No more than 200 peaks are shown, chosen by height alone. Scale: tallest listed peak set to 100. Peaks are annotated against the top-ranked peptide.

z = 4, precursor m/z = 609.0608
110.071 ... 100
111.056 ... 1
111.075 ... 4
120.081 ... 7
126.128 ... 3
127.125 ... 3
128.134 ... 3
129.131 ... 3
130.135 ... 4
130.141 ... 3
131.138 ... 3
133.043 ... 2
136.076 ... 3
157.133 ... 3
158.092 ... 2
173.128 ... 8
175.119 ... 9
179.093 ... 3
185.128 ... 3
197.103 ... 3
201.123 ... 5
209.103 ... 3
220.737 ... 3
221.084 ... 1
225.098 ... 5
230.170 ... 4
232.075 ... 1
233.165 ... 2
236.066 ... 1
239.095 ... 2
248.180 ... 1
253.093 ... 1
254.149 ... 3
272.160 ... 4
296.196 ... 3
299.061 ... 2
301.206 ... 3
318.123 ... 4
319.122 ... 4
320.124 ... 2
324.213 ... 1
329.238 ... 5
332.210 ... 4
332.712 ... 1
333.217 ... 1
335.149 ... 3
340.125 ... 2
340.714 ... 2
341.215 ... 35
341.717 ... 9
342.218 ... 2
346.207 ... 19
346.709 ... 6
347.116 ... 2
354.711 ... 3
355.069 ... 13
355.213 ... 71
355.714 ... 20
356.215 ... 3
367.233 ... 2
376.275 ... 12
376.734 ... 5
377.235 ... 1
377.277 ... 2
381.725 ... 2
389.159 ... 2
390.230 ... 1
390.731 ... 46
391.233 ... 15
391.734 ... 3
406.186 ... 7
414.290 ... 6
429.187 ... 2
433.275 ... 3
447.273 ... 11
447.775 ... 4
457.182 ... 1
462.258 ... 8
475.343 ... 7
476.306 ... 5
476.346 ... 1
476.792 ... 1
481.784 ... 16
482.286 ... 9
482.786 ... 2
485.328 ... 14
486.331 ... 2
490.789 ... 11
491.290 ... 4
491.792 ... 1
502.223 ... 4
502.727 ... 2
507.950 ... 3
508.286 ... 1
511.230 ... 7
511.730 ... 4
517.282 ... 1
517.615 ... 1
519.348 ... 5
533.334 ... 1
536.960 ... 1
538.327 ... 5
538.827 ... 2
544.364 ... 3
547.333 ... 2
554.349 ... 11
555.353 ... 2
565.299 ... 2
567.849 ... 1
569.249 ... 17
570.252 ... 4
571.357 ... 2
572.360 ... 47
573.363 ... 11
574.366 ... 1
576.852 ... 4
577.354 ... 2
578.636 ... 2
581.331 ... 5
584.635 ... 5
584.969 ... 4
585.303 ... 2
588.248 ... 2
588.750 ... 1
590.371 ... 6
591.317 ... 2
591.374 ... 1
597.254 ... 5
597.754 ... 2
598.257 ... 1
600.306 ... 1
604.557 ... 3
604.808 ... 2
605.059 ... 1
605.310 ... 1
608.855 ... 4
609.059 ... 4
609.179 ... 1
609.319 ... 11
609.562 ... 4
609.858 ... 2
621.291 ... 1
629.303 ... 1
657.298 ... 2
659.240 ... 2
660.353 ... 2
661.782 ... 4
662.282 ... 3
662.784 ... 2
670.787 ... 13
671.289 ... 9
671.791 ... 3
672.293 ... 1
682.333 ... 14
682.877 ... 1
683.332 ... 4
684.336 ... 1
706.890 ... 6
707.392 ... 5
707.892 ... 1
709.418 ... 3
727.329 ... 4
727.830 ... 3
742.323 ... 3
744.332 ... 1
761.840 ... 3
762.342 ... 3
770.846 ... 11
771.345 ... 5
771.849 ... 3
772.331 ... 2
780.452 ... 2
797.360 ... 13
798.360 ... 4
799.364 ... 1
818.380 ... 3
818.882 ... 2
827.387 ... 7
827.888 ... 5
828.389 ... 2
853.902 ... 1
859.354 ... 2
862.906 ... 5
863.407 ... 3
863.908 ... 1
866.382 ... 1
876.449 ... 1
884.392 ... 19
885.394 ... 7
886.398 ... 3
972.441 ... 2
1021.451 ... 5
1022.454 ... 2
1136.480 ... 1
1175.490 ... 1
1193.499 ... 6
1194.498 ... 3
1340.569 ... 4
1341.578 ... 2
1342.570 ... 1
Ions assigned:
110.071,imm(H)
111.075,imm(H) iso1
120.081,imm(F)
126.128,reporter ion
127.125,reporter ion
128.134,reporter ion
129.131,reporter ion
130.135,reporter ion
130.141,reporter ion
131.138,reporter ion
133.043,imm(C(cam))
136.076,imm(Y)
157.133,internal IA-CO
158.092,y1-NH3
173.128,internal LS-CO
175.119,y1
185.128,internal IA
197.103,internal SH-CO
201.123,internal LS
209.103,internal HA
225.098,internal SH
230.170,cleaved tag
232.075,internal AC(cam)
253.093,internal DH
254.149,internal IAS-H2O
272.160,internal IAS
301.206,b1
318.123,y2-NH3
320.124,internal FGD
335.149,y2
340.125,internal DHS
346.207,b5-H2O(2+)
346.709,b5-H2O(2+) iso1
355.213,b5(2+)
355.714,b5(2+) iso1
356.215,b5(2+) iso2
381.725,b6-H2O(2+)
389.159,y3-NH3
390.731,b6(2+)
391.233,b6(2+) iso1
391.734,b6(2+) iso2
406.186,y3
414.290,b2
447.273,b7(2+)
447.775,b7(2+) iso1
457.182,internal FGDH
481.784,b8-H2O(2+)
482.286,b8-H2O(2+) iso1
482.786,b8-H2O(2+) iso2
485.328,b3
486.331,b3 iso1
490.789,b8(2+)
491.290,b8(2+) iso1
491.792,b8(2+) iso2
502.223,y8-H2O(2+)
502.727,y8-H2O(2+) iso1
511.230,y8(2+)
511.730,y8(2+) iso1
517.282,b13(3+)
517.615,b13(3+) iso1
538.327,b9-H2O(2+)
538.827,b9-H2O(2+) iso1
544.364,a4
547.333,b9(2+)
554.349,b4-H2O
555.353,b4-H2O iso1
569.249,y4
570.252,y4 iso1
572.360,b4
573.363,b4 iso1
574.366,b4 iso2
584.635,b15(3+)
584.969,b15(3+) iso1
585.303,b15(3+) iso2
588.248,y10-H2O(2+)
588.750,y10-H2O(2+) iso1
597.254,y10(2+)
597.754,y10(2+) iso1
598.257,y10(2+) iso2
604.557,p-H2O(4+)
604.808,p-NH3(4+)
605.059,p-NH3(4+) iso1
605.310,p-NH3(4+) iso2
609.059,p(4+)
621.291,y16(3+)
661.782,y11-H2O(2+)
662.282,y11-H2O(2+) iso1
662.784,y11-H2O(2+) iso2
670.787,y11(2+)
671.289,y11(2+) iso1
671.791,y11(2+) iso2
672.293,y11(2+) iso3
682.333,y5
683.332,y5 iso1
684.336,y5 iso2
706.890,b12(2+)
707.392,b12(2+) iso1
707.892,b12(2+) iso2
709.418,b5
727.329,y12(2+)
727.830,y12(2+) iso1
761.840,y13-H2O(2+)
762.342,y13-H2O(2+) iso1
770.846,y13(2+)
771.345,y13(2+) iso1
771.849,y13(2+) iso2
780.452,b6
797.360,y6
798.360,y6 iso1
799.364,y6 iso2
818.380,y14-H2O(2+)
818.882,y14-H2O(2+) iso1
827.387,y14(2+)
827.888,y14(2+) iso1
828.389,y14(2+) iso2
853.902,y15-H2O(2+)
862.906,y15(2+)
863.407,y15(2+) iso1
863.908,y15(2+) iso2
866.382,y7-H2O
876.449,b15(2+)
884.392,y7
885.394,y7 iso1
886.398,y7 iso2
1021.451,y8
1022.454,y8 iso1
1136.480,y9
1175.490,y10-H2O
1193.499,y10
1194.498,y10 iso1
1340.569,y11
1341.578,y11 iso1
1342.570,y11 iso2
Possible peptides:
1. (tmt)-AIASHALSIFGDHSDIYAC(cam)R [99%]
Error: +1.3 ppm
Protein: Pyruvate:ferredoxin oxidoreductase (nifJ, A0ABX6NC80)
Residues: 115-134
Observed mass: 2432.214 Da
Order taken from the database: none

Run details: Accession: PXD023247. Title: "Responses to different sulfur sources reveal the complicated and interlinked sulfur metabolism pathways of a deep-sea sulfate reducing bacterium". The specimen is from Oceanidesulfovibrio marinus. Sample conditions: run type: fraction series; strain: CS1; material: cells. Enzymatic digestion was performed using trypsin. Precursors were fragmented using HCD; instrument: Q Exactive Plus.